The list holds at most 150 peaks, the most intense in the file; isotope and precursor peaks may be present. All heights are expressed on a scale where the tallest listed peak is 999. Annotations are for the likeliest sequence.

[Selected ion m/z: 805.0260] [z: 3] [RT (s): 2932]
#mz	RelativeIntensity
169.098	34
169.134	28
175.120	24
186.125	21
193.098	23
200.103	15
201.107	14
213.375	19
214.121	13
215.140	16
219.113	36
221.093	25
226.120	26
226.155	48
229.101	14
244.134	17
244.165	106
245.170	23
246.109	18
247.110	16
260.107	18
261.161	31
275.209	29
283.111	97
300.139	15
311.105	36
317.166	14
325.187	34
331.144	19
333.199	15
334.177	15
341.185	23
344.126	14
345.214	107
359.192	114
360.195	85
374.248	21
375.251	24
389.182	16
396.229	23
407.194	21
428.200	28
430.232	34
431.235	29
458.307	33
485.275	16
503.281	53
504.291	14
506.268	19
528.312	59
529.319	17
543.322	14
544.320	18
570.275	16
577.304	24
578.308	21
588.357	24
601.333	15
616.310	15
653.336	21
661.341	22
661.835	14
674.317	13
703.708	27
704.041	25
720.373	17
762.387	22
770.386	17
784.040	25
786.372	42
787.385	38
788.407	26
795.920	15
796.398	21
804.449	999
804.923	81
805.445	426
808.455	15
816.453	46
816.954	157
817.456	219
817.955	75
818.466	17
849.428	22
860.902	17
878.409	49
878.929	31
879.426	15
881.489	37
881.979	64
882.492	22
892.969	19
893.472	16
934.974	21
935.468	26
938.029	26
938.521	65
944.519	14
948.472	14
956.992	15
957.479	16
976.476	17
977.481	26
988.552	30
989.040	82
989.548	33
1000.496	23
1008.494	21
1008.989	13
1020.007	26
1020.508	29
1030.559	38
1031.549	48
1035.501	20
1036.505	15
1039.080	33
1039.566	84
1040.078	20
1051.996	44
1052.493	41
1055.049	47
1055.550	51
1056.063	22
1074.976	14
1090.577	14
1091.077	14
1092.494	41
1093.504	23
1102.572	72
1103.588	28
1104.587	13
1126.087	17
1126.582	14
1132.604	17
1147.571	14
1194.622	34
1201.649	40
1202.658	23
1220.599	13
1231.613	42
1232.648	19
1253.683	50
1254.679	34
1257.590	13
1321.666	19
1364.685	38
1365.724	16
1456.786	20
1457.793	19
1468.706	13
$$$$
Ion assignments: 244.17 y2 +PK, 720.37 y6, 849.43 y7 +E, 977.48 y8 +Q, 1092.49 y9 +D, 1220.60 y10 +K, 1321.67 y11 +T, 1468.71 y12 +F, 770.39 y13^2 +A, 878.41 y15^2 +SE, 934.97 y16^2 +L, 1008.49 y17^2 +M[Oxidation], 1052.00 y18^2 +S, 311.11 b2 +M[Oxidation]Y, 226.16 y2-H2O, 341.19 y3-NH3, 976.48 y17-CH4SO^2, 247.11 b2-CH4SO, 1257.59 b11-CH4SO, 283.11 a2, 245.17 y2+i, 935.47 y16^2+i, 1008.99 y17^2+i, 1052.49 y18^2+i, 1093.50 y9+i
Candidate: M[Oxidation]YSM[Oxidation]LSEAFTKDQENFTNPK
Reliability: 90%
Formula: C104H157N25O37S2 | Monoisotopic mass: 2412.0614 Da | Precursor error: -2.2 ppm | Explained intensity: 13% | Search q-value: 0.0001 | Observed mass: 2412.056 Da | Order not fixed by the main ion series: M1-Y2, S6-E7, N15-N18, P19-K20

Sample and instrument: Taxonomy: Maribacter sp. MAR_2009_72. Recorded for this sample: strain: MAR_2009_72 (DSM 29384); material: cells; medium: HaHa_100V with 0.3 g/L casamino acids; treatment: galactose; dose: 2 g/L; time: harvest at OD600 0.25. The proteins underwent trypsin digestion. The instrument was Q Exactive HF, and the fragmentation method was HCD.